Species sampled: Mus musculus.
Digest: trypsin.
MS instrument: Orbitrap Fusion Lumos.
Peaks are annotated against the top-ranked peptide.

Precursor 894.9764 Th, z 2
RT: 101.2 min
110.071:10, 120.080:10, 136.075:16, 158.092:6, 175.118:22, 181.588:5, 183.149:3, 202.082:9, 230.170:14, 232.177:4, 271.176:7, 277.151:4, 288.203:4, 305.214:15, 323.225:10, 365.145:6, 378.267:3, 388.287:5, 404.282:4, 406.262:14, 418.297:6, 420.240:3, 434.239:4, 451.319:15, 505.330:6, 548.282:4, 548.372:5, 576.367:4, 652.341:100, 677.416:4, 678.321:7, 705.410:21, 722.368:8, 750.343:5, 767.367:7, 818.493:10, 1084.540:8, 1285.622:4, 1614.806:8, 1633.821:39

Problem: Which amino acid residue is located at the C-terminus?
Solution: It is arginine (R).

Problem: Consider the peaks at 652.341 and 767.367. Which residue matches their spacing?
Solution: A residue mass of 115.027, that of asparagine (N) with deamidation, matches the observed gap of 115.026.

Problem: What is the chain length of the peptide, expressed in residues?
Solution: Peptide length = 13 residues.

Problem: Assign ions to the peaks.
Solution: imm(F) = 120.080, imm(Y) = 136.075, y1-NH3 = 158.092, y1 = 175.118, int SN = 202.082, y2-NH3 = 271.176, y2 = 288.203, cleaved tag = 305.214, int SNY = 365.145, a1 = 378.267, b1 = 406.262, y3-NH3 = 434.239, b2 = 505.330, y4-NH3 = 548.282, a3 = 548.372, b3 = 576.367, y5 = 652.341, a4 = 677.416, b4 = 705.410, y6-NH3 = 750.343, y6 = 767.367, b5 = 818.493, y9 = 1084.540

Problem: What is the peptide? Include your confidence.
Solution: [TMTpro]-TVAEIFGN[Deamidated]SNYLR
P(correct): 0.95

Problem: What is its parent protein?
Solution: 26S proteasome non-ATPase regulatory subunit 5 (Psmd5, Q8BJY1), residues 468 to 480.

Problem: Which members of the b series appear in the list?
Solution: b1, b2, b3, b4 and b5.